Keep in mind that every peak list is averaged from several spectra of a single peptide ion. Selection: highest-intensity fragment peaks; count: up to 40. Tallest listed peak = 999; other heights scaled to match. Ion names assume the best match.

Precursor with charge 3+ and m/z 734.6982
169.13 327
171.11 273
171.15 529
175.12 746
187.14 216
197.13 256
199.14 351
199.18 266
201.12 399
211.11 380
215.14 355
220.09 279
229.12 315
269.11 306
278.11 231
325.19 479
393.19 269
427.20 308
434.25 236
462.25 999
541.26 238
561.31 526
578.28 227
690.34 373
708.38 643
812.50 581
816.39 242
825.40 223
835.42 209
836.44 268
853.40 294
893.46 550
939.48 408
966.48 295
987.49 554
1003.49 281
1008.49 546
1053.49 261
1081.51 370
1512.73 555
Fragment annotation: 175.12: y1 +R | 462.25: y3 +TW | 561.31: y4 +V | 708.38: y5 +F | 836.44: y6 +Q | 893.46: y7 +G | 1008.49: y8 +D | 1512.73: y12 | 825.40: y13++ +H | 987.49: y16++ +PVQ | 229.12: b2 +(+42.01)-SV | 1081.51: b9 | 541.26: b9++ | 816.39: y13-H2O++ | 211.11: b2-H2O | 201.12: a2 | 169.13: int VP-CO | 197.13: int VP | 325.19: int PVQ | 690.34: int PVQHPM
Peptide: (+42.01)-SVPVQHPMYIDGQFVTWR (99%)
PTMs: acetylation on the N-terminus
Share of listed intensity explained: 59%
Protein: Lactaldehyde dehydrogenase (aldA, P25553)
Position in protein: 2-19
Organism: Escherichia coli
Order not fixed by the main ion series: S1-V2, P3-Q5, P7-Y9, T16-W17

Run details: The specimen is from Escherichia coli. How were the ions fragmented? By HCD.